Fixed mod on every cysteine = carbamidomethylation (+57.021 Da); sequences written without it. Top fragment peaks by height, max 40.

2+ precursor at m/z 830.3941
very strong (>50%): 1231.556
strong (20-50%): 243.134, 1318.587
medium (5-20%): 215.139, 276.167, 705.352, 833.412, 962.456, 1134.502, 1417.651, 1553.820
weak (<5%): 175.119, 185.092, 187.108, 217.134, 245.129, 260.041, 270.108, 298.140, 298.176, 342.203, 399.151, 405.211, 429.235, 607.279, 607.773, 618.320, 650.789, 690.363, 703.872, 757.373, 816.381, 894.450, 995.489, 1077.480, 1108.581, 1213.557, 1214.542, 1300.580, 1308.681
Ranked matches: {"LEVSPGDEQSNVETR": "very strong"}
Modified residues: none
Elemental formula: C67H110N20O29
Matched intensity: 89%
Bonds covered: 12 of 14
Protein's organism: Mus musculus
Order not fixed by the main ion series: L1-E2, N11-V12
Marked peaks:
- y1, 175.12
- y2, 276.17
- y3, 405.21
- y5, 618.32
- y6, 705.35
- y7, 833.41
- y8, 962.46
- y9, 1077.48
- y10, 1134.50
- y11, 1231.56
- y12, 1318.59
- y13, 1417.65
- b2, 243.13
- b3, 342.20
- b4, 429.24
- y7-NH3, 816.38
- y11-H2O++, 607.28
- y11-NH3++, 607.77
- y12-H2O, 1300.58
- y12-H2O++, 650.79
- a2, 215.14
- int(SP), 185.09
- int(VS), 187.11
- int(PGD), 270.11
- int(PGDE), 399.15

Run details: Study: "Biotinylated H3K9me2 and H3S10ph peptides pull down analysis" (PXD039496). Sample species: Mus musculus. The sample was digested using trypsin. Acquisition instrument: Orbitrap Fusion Lumos. Fragments with a clear isotope pattern were recalculated as singly charged ions.